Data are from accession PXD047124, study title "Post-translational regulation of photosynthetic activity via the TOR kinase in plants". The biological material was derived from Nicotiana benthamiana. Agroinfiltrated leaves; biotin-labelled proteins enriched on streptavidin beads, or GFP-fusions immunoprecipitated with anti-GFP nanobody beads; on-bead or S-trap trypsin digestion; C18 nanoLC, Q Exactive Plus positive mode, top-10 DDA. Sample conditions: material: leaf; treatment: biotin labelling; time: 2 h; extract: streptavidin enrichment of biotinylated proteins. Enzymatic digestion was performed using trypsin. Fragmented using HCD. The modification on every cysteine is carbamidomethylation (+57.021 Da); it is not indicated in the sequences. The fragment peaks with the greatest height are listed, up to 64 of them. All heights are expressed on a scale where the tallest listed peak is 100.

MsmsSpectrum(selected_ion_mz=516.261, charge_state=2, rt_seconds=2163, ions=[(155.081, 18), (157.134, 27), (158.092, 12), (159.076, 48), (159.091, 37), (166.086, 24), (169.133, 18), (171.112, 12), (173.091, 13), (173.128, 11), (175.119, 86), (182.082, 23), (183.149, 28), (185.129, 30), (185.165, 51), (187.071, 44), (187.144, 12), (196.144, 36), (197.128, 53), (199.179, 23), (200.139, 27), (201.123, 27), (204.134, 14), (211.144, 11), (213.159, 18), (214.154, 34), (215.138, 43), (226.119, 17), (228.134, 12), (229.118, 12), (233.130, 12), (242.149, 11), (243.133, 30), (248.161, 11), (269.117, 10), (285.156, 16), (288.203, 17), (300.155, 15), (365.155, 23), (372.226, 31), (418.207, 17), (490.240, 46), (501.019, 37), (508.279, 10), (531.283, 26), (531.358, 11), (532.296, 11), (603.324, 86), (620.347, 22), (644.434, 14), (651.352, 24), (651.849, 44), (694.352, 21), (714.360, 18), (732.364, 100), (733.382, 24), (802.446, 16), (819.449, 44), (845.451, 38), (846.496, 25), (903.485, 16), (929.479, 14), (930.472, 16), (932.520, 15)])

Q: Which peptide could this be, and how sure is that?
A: DALELWER - 0.99

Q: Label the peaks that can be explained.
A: 175.12 (y1), 490.24 (y3), 603.32 (y4), 732.36 (y5), 845.45 (y6), 187.07 (b2), 300.16 (b3), 158.09 (y1-17), 714.36 (y5-18), 159.08 (a2), 159.09 (imm. W)

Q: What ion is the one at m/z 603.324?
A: m/z 603.324, ion y4, the last 4 residues (LWER), charge 1+.

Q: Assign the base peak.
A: m/z 732.364 is y5: the last 5 residues (ELWER), charge 1+.